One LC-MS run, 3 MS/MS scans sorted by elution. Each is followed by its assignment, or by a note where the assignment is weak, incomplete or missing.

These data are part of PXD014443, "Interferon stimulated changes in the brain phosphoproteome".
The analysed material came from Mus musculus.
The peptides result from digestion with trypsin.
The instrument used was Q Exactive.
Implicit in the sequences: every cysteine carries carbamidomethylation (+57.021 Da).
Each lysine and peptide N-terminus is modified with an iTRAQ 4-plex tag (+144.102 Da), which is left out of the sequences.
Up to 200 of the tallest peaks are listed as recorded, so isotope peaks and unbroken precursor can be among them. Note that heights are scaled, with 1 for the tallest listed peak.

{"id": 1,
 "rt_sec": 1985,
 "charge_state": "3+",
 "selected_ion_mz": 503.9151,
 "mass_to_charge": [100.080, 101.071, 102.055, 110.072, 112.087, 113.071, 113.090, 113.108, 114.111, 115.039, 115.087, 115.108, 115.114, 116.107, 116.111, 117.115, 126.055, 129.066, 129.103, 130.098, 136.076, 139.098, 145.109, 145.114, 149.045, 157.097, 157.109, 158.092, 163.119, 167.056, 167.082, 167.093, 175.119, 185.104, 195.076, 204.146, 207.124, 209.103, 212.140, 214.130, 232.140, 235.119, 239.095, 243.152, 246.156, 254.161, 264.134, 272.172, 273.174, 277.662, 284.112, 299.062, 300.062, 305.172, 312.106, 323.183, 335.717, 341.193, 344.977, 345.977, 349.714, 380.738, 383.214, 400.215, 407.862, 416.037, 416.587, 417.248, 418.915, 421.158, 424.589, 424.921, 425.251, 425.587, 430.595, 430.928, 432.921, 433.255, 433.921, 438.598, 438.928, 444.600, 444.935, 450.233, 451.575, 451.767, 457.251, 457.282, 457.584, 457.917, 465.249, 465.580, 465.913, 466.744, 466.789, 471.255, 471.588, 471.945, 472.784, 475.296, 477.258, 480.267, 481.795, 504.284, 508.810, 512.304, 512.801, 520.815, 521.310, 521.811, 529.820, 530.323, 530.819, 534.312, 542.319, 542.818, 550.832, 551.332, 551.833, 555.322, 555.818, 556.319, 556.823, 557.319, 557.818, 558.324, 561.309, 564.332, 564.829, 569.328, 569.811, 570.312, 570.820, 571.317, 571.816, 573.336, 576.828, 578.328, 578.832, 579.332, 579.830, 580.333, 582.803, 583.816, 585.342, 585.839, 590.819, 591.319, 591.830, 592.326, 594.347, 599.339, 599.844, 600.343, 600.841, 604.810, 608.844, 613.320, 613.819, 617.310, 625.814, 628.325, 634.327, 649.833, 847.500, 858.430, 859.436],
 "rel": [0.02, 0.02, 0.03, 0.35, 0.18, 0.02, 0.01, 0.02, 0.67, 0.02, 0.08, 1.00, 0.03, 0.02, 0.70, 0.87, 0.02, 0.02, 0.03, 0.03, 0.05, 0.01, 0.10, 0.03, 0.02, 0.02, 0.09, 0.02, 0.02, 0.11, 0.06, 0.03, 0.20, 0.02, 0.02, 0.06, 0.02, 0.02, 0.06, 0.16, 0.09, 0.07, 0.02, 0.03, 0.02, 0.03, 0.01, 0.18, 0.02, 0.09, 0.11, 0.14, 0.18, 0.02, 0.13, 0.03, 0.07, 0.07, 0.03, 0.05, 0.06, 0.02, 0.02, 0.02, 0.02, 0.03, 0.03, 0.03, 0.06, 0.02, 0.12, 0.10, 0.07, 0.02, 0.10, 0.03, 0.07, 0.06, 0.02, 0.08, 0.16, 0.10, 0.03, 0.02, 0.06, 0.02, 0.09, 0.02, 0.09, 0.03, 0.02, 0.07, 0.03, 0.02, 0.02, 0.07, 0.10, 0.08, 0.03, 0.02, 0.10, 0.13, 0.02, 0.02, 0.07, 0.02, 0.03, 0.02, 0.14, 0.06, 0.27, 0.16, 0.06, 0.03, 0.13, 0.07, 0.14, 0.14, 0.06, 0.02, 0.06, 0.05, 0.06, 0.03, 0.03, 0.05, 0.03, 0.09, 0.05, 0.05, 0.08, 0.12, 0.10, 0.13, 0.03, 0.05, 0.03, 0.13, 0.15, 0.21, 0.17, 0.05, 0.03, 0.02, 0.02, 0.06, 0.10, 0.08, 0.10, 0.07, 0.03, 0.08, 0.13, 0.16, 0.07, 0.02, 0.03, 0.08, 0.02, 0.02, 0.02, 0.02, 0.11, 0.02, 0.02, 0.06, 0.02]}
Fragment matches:
110.072  imm H
112.087  imm R-NH3
113.090  imm R-NH3 M+1
114.111  tag reporter
115.108  tag reporter
115.114  tag reporter
116.107  tag reporter
116.111  tag reporter
117.115  tag reporter
145.109  cleaved tag
157.109  y1-H2O
158.092  y1-NH3
175.119  y1
204.146  a1
232.140  b1
243.152  b3++
246.156  y2
277.662  b4-H3PO4++
383.214  y3
466.744  b8-H3PO4++
471.255  parent-H3PO4+++
471.588  parent-H3PO4+++ M+1
480.267  y4
858.430  y8
859.436  y8 M+1
Leading candidate: SPRS(ph)PSGHPHAR (prob. 0.70); else S(ph)PRSPSGHPHAR (prob. 0.20)
Precursor neutral mass: 1508.723 Da

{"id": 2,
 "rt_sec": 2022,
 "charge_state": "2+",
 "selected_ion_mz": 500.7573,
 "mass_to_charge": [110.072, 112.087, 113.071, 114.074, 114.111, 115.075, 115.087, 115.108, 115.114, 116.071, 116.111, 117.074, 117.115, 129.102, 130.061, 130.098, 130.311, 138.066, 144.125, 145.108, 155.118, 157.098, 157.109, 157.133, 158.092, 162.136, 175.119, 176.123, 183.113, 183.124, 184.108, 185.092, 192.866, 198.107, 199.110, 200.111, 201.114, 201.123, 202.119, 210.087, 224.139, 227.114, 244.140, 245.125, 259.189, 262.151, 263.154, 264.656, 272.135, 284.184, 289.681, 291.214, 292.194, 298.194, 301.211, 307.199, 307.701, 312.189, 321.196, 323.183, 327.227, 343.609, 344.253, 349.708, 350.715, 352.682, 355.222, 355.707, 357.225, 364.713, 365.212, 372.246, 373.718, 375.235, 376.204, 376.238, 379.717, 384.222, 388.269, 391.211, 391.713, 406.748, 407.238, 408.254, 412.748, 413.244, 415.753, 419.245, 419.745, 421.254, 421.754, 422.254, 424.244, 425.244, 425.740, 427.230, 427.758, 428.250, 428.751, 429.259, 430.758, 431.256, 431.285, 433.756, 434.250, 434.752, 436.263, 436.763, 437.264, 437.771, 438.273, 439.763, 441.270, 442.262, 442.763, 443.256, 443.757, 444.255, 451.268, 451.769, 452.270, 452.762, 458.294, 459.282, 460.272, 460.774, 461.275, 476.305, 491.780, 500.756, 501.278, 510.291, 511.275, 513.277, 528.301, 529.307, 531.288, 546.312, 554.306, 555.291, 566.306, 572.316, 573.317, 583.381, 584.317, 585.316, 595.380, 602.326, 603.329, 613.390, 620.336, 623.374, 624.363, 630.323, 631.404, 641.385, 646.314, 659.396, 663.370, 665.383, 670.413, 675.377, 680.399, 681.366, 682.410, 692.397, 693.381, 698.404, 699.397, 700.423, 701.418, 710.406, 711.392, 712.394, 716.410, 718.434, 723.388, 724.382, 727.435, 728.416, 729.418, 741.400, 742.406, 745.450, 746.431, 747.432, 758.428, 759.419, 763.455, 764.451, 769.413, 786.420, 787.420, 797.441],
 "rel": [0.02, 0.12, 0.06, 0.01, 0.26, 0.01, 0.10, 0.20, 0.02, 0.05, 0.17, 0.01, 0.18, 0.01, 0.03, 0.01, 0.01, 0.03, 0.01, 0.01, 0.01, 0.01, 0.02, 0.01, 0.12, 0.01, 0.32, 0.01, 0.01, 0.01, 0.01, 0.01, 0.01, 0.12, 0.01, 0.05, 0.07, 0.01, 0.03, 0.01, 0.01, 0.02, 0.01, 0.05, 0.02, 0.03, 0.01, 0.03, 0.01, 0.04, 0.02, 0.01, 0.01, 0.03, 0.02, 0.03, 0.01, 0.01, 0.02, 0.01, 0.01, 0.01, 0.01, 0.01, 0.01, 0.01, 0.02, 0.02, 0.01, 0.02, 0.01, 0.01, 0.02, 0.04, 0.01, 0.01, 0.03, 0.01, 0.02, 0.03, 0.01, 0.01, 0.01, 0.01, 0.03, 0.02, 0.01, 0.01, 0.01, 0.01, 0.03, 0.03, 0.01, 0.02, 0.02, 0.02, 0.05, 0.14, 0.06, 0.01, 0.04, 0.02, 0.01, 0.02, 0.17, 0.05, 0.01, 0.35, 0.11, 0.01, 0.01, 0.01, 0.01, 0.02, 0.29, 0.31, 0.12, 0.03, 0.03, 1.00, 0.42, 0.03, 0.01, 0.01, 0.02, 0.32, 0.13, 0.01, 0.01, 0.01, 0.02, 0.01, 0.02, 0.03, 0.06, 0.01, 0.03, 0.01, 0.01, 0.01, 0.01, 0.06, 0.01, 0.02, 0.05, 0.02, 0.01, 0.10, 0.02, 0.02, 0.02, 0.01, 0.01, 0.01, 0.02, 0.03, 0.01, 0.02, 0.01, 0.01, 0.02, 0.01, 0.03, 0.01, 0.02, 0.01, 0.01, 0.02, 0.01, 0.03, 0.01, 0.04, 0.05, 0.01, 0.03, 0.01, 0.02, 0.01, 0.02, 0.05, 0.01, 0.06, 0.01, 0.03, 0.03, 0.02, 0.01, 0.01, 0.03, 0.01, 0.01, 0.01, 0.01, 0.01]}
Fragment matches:
112.087  imm R-NH3
114.111  tag reporter
115.108  tag reporter
115.114  tag reporter
116.111  tag reporter
117.115  tag reporter
145.108  cleaved tag
157.109  y1-H2O
158.092  y1-NH3
175.119  y1
176.123  y1 M+1
244.140  y2-H2O
245.125  y2-NH3
262.151  y2
263.154  y2 M+1
264.656  b4-H3PO4++
301.211  b1
321.196  b5-H3PO4++
344.253  a2
355.222  b2-NH3
357.225  y3-H2O
364.713  b6-H3PO4++
365.212  b6-H3PO4++ M+1
372.246  b2
375.235  y3
376.238  y3 M+1
431.285  a3
441.270  b3-H2O
451.769  parent-H3PO4++
452.270  parent-H3PO4++ M+1
459.282  b3
500.756  parent++
528.301  b4-H3PO4
529.307  b4-H3PO4 M+1
531.288  y5-H3PO4
602.326  y6-H3PO4
603.329  y6-H3PO4 M+1
641.385  b5-H3PO4
728.416  b6-H3PO4
729.418  b6-H3PO4 M+1
Leading candidate: RASS(ph)LSR (prob. 0.95)
PTMs: phosphorylation on S4
Molecular formula: C34[13C]3H70N14[15N]O15P
Precursor neutral mass: 999.500 Da
Stretches of unproven order: none

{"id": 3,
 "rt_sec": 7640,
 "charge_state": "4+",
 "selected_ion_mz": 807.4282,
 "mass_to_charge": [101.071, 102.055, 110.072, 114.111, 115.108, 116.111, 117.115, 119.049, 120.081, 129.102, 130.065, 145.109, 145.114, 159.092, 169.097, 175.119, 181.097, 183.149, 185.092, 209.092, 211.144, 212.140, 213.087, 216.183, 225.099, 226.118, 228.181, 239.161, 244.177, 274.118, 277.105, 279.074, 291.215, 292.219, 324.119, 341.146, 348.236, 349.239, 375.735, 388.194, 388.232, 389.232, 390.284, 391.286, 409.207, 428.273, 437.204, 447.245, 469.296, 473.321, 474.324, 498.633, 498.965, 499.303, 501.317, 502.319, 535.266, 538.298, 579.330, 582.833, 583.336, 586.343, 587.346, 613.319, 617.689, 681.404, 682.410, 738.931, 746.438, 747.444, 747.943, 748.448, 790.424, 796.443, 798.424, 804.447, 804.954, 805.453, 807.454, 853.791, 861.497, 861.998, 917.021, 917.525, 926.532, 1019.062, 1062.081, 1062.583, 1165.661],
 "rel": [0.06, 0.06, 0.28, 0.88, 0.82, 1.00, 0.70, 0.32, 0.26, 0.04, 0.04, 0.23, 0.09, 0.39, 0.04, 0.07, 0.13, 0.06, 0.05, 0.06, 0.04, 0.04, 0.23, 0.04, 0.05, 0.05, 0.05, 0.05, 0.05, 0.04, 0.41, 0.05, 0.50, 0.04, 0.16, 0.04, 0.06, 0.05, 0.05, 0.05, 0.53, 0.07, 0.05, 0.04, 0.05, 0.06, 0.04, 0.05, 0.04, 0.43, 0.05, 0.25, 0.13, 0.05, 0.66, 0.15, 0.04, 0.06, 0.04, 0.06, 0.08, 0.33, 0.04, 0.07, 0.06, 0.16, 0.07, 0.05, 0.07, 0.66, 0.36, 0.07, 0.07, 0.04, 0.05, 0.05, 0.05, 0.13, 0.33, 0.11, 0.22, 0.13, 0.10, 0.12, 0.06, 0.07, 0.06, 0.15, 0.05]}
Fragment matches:
101.071  imm Q
110.072  imm H
114.111  tag reporter
115.108  tag reporter
116.111  tag reporter
117.115  tag reporter
145.109  cleaved tag
159.092  imm W
183.149  int LP-CO
185.092  int PD-CO
211.144  int LP
213.087  int PD
216.183  a1
244.177  b1
274.118  int SW
279.074  int PT(ph)
291.215  y1
292.219  y1 M+1
388.232  b3
389.232  b3 M+1
428.273  y2
473.321  a4
474.324  a4 M+1
498.633  y11+++
498.965  y11+++ M+1
499.303  y11+++ M+2
501.317  b4
502.319  b4 M+1
582.833  y9++
583.336  y9++ M+1
586.343  y4
587.346  y4 M+1
681.404  b6-H3PO4
682.410  b6-H3PO4 M+1
738.931  y11-NH3++
747.444  y11++
747.943  y11++ M+1
748.448  y11++ M+2
796.443  y12-NH3++
798.424  y6
804.954  y12++
861.497  y13++
861.998  y13++ M+1
917.021  y14-NH3++
917.525  y14-NH3++ M+1
1062.081  y16++
1062.583  y16++ M+1
Leading candidate: VSGLPT(ph)PDLSWQLDGKPIRPDSAHK (prob. 0.98)
PTMs: phosphorylation on T6
Molecular formula: C133[13C]9H229N37[15N]3O43P
Precursor neutral mass: 3225.684 Da
Stretches of unproven order: S2-G3, P5-L9, S10-Q12, G15-K16, P17-R19, P20-D21, S22-A23